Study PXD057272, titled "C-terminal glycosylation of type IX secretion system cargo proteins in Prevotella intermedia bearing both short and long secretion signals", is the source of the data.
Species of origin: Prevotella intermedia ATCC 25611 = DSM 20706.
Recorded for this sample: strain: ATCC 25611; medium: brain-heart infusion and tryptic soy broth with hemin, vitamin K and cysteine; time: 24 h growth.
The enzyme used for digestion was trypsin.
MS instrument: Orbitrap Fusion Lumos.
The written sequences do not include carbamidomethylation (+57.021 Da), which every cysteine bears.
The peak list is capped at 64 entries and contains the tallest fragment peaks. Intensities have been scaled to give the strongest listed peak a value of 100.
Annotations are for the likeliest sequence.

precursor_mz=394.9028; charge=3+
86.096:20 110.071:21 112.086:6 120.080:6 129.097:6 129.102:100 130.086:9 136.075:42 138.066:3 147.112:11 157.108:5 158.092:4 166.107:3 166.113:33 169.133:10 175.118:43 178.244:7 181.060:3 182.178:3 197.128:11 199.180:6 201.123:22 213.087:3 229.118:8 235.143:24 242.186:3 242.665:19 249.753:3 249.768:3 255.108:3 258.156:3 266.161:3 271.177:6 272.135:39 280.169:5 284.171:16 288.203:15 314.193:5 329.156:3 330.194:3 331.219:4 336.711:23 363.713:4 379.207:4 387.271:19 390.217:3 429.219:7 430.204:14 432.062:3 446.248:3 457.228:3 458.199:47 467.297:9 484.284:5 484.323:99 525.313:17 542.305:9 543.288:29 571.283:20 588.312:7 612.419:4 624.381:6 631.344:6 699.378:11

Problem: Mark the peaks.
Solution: 175.118 y1, 288.203 y2, 387.271 y3, 484.323 y4, 242.665 y4²⁺, 612.419 y5, 272.135 b2, 329.156 b3, 458.199 b4, 571.283 b5, 699.378 b6, 157.108 y1-H2O, 158.092 y1-NH3, 271.177 y2-NH3, 467.297 y4-NH3, 255.108 b2-NH3, 430.204 a4, 543.288 a5, 169.133 int PV-CO, 197.128 int PV, 242.186 int LK, 86.096 immonium L/I, 112.086 immonium R-NH3

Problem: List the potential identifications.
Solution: RN[Deamidated]GELKPVIR (prob. 99%)

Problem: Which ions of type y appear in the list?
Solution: y1, y2, y3, y4 and y5.